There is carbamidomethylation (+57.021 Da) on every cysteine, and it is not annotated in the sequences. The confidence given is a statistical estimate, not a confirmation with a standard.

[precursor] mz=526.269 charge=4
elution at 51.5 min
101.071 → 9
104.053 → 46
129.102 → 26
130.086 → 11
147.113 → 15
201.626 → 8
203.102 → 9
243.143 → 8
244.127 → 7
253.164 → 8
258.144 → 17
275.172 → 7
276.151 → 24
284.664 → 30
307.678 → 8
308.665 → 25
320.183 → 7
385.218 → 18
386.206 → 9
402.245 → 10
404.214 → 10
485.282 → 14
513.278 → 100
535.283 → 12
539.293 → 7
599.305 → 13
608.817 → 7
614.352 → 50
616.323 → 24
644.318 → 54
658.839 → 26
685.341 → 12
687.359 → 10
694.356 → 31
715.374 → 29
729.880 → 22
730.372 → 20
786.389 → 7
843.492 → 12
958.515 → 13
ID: IRDQMAATEQDKTPLQ(+0.98)QK, 80% or IRDQMAATEQDKTPLQQ(+0.98)K, 20%
The site of the modification is ambiguous.
Protein's organism: Mus musculus | Neutral mass: 2101.047 Da
Fragment assignments, assuming the first:
b4: 513.278
b5: 644.318
y5: 614.352
immonium M: 104.053
y12 2+: 694.356
y11 2+: 658.839
y1-H2O: 129.102
a5: 616.323
y13 2+: 729.880
b3: 385.218
y2-NH3: 258.144
y1: 147.113
a4: 485.282
y8: 958.515
y10-H2O 2+: 599.305
y9-NH3 2+: 535.283
b12-H2O 2+: 685.341
y7: 843.492
y1-NH3: 130.086
y3: 404.214
y3-H2O: 386.206
immonium Q: 101.071
b2-NH3: 253.164
y5 2+: 307.678
y8 3+: 320.183
internal DK: 244.127
b7: 786.389
y2: 275.172

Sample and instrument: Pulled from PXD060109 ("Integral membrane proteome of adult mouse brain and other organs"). Organism: Mus musculus. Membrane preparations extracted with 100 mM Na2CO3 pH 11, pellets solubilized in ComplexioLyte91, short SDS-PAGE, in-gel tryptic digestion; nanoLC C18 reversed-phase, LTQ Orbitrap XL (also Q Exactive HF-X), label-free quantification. Conditions of this sample: genotype: wild type; material: skeletal muscle; extract: integral membrane fraction (carbonate-extracted); time: adult. Proteins were cut into peptides with trypsin.